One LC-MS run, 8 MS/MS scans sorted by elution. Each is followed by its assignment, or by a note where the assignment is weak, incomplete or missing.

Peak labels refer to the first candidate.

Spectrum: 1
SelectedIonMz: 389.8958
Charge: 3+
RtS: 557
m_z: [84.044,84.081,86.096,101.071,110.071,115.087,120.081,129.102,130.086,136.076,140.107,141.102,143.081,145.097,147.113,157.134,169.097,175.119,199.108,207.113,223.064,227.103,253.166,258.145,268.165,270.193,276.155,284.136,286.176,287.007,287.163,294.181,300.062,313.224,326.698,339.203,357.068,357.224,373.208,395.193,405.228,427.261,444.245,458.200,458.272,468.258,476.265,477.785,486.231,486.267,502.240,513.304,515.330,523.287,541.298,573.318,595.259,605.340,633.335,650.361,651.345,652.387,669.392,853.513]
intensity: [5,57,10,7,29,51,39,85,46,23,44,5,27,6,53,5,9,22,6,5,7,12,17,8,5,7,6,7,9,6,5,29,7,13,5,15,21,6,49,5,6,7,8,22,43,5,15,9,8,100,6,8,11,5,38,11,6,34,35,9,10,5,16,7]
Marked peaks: 84.044: immonium E-H2O, 84.081: immonium K-NH3, 115.087: a2, 129.102: y1-H2O, 130.086: y1-NH3, 143.081: b2, 147.113: y1, 258.145: y2-H2O, 276.155: y2, 373.208: y3, 395.193: internal PAPE, 427.261: y7^2, 444.245: y4, 477.785: y8^2, 513.304: y9^2, 523.287: y5-H2O, 541.298: y5, 669.392: y6, 853.513: y7
Suggested sequence: AAATK[+56.0262]KPAPEK
Reliability: fairly high, 85%
Other possibilities: none in contention
Monoisotopic mass: 1166.6659 Da; Protein: Large ribosomal subunit protein uL4 (RPL4, P36578); Residues: 401-411

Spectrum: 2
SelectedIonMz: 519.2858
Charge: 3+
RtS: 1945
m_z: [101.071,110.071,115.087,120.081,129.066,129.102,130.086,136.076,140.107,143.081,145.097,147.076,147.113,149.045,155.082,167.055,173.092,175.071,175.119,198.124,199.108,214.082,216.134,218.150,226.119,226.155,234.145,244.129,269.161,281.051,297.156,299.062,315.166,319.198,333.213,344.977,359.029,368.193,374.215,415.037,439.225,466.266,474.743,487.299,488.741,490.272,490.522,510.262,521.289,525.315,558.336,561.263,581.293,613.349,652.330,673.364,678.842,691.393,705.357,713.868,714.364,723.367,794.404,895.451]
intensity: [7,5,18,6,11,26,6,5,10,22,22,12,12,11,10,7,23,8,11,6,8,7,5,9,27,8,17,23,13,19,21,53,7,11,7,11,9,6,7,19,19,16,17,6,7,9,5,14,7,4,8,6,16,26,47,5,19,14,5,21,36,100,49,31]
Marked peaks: 101.071: immonium Q, 110.071: immonium H, 129.102: y1-H2O, 130.086: y1-NH3, 147.076: a2, 147.113: y1, 175.071: b2, 214.082: b3-H2O, 216.134: y2-H2O, 234.145: y2, 333.213: y3, 490.272: y14^3, 521.289: y10^2, 613.349: y11^2, 691.393: y13^2
Suggested sequence: SSGVK[+56.0262]STHQAAIVSK
Reliability: low, 40%
Other possibilities: none in contention

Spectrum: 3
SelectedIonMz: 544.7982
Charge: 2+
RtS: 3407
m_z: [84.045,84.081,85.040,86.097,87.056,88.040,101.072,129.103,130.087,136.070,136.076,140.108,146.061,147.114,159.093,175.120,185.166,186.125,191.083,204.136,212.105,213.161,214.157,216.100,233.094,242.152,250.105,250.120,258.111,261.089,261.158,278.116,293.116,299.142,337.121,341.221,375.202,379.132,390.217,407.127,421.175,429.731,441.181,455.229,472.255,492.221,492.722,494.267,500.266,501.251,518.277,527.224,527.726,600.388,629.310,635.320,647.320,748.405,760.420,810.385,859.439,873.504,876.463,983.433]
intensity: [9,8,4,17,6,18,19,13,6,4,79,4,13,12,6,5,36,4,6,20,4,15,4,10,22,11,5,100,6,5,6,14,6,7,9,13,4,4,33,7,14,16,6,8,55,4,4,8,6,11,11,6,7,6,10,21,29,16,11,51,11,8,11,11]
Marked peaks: 84.045: immonium Q-NH3, 86.097: immonium L/I, 87.056: immonium N, 101.072: immonium Q, 175.120: y1, 216.100: b2, 600.388: y4, 760.420: y5, 873.504: y6
Suggested sequence: TNLC[+57.0215]QK[+56.0262]IR
Reliability: low, 40%
Other possibilities: none in contention

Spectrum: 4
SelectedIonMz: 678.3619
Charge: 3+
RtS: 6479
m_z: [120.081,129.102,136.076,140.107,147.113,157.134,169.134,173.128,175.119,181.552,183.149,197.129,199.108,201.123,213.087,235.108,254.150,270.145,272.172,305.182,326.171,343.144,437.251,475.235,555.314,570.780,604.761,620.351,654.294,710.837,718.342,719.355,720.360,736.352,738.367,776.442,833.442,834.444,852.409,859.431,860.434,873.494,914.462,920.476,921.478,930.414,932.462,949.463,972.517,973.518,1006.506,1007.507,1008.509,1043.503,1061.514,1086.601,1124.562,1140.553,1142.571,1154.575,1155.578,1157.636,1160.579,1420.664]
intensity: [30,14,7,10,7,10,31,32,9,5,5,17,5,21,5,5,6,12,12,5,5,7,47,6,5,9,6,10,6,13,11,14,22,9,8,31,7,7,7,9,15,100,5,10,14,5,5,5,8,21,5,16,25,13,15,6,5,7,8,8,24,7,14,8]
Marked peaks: 120.081: immonium F, 175.119: y1, 213.087: b2-H2O, 254.150: internal PVG, 326.171: internal PVE, 437.251: y8^2, 620.351: y5, 718.342: b6-H2O, 736.352: b6, 776.442: y7, 873.494: y8, 914.462: b8-H2O, 921.478: b17-NH3^2, 1043.503: b9-H2O, 1061.514: b9, 1142.571: b10-H2O, 1160.579: b10
Suggested sequence: ETFEKTPVEVPVGGFK[+56.0262]GR
Reliability: low, 40%
Other possibilities: none in contention

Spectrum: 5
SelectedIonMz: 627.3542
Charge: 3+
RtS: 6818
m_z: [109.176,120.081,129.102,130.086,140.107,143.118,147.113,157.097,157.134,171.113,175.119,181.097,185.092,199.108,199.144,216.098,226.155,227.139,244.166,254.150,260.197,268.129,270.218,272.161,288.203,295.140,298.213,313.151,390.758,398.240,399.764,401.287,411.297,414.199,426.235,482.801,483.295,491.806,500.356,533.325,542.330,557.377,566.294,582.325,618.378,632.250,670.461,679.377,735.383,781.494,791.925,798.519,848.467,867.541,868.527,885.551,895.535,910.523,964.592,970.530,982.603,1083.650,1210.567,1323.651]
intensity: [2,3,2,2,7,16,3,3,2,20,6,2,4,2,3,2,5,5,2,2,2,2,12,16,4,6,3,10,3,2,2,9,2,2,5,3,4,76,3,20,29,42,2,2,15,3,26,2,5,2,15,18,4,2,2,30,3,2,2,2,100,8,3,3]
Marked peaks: 129.102: y1-H2O, 130.086: y1-NH3, 147.113: y1, 157.134: a1, 260.197: y2, 270.218: a2, 298.213: b2, 411.297: b3, 582.325: y10-NH3^2, 735.383: y13^2, 791.925: y14^2, 848.467: y15^2, 910.523: y8, 970.530: b8
Suggested sequence: K[+56.0262]LLSSDRNPPIDDLIK
Reliability: low, 40%
Other possibilities: none in contention

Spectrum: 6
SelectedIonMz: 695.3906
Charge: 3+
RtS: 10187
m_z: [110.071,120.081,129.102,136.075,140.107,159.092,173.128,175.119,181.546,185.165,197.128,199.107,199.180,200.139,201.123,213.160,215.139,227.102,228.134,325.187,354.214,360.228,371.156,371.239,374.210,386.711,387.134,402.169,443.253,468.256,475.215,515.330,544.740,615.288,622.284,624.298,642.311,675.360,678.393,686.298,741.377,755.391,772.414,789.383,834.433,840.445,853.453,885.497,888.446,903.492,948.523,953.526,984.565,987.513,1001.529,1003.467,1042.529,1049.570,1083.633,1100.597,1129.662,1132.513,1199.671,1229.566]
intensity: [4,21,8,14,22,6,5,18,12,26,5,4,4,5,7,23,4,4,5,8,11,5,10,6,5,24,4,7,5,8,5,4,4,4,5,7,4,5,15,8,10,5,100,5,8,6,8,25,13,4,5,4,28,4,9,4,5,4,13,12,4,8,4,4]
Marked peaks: 120.081: immonium F, 175.119: y1, 185.165: a2, 199.107: internal PT, 200.139: internal NL-CO, 213.160: b2, 228.134: internal NL, 360.228: b3, 371.156: internal PTGD, 386.711: y6^2, 443.253: y7^2, 515.330: y4, 642.311: internal PTGDSK[+56.0262], 675.360: y5, 755.391: y6-NH3, 772.414: y6, 885.497: y7, 984.565: y8, 1001.529: b9, 1083.633: y9, 1100.597: b10, 1199.671: b11
Suggested sequence: VIFPTGDSK[+56.0262]VVLPC[+57.0215]NLLR
Reliability: fairly high, 90%
Other possibilities: none in contention
Monoisotopic mass: 2083.1500 Da; Protein: DNA-directed RNA polymerase II subunit RPB1 (POLR2A, P24928); Residues: 968-985

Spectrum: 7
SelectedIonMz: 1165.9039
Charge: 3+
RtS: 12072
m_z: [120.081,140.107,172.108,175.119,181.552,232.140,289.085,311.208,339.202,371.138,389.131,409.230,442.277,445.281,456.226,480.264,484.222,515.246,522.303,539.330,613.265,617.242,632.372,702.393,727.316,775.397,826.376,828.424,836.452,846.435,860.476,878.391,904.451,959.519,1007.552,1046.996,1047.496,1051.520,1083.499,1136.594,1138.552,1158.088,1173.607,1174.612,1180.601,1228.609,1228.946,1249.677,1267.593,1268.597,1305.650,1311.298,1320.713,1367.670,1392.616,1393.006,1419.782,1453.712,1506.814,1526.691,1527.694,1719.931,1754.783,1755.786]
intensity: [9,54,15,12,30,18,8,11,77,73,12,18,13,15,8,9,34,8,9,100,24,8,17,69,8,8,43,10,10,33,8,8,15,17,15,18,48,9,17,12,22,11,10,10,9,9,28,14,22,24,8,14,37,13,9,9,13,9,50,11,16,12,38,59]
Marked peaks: 120.081: immonium F, 175.119: y1, 232.140: y2, 339.202: internal PGK[+56.0262], 389.131: internal PMC[+57.0215], 442.277: y4, 445.281: b3, 480.264: b9^2, 522.303: y5-NH3, 539.330: y5, 617.242: internal PMC[+57.0215]VE, 702.393: y6, 775.397: b7, 828.424: b8-H2O, 846.435: b8, 904.451: y8, 959.519: b9, 1046.996: y18^2, 1051.520: y9, 1138.552: y10, 1173.607: b11, 1174.612: b11+i, 1267.593: y11, 1268.597: y11+i, 1526.691: y13, 1527.694: y13+i, 1754.783: y15, 1755.786: y15+i
Suggested sequence: FLK[+56.0262]SGDAAIVDMVPGK[+56.0262]PMC[+57.0215]VESFSDYPPLGR
Reliability: fairly high, 90%
Other possibilities: none in contention
Monoisotopic mass: 3494.6924 Da

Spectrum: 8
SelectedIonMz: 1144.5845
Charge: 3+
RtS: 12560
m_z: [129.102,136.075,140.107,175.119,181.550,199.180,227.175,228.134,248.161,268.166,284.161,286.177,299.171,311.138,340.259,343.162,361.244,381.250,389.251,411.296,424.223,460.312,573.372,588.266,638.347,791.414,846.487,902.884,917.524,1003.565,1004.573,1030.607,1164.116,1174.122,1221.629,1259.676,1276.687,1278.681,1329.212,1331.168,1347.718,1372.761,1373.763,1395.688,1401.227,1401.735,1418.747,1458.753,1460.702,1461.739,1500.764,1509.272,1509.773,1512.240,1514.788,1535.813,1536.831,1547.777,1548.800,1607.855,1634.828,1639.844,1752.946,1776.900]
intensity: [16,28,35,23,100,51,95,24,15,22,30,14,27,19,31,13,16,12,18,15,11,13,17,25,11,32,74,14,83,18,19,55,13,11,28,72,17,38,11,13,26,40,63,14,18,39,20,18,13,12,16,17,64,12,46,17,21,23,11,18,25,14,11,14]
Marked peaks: 136.075: immonium Y, 175.119: y1, 199.180: a2, 227.175: b2, 268.166: internal LAT-H2O, 286.177: internal LAT, 340.259: b3, 343.162: internal LND, 389.251: y3, 411.296: b4, 1164.116: y21^2, 1221.629: y22^2, 1373.763: y12, 1460.702: y26^2, 1536.831: y13, 1607.855: y14
Suggested sequence: LLLATMESMN[+0.9840]GGKLYSNAYLNDLAGC[+57.0215]IKTLR
Reliability: fairly high, 85%
Other possibilities: none in contention
Monoisotopic mass: 3430.7299 Da; Protein: Aldehyde dehydrogenase 1A1 (ALDH1A1, P00352); Residues: 101-131

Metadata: The study covers Escherichia coli and Homo sapiens. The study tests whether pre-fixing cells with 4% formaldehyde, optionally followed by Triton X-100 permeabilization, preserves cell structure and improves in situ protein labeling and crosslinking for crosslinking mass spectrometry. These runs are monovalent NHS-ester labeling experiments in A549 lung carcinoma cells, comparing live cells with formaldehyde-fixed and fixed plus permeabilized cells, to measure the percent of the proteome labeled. Live, formaldehyde-fixed or fixed+permeabilized A549 cells labeled with 1 mM NHS ester for 30 min, Tris-quenched, formaldehyde reversed by boiling, SP3 cleanup, trypsin digest, C18 ZipTip; nanoLC C18 50 cm, Orbitrap Eclipse DDA stepped HCD. Recorded for this sample: strain: A549; material: cells; treatment: no fixation; dose: 1 mM labeling reagent; time: 30 min labeling; medium: Ham's F-12K with 10% FBS. enzyme=trypsin. Setup: Orbitrap Eclipse, HCD.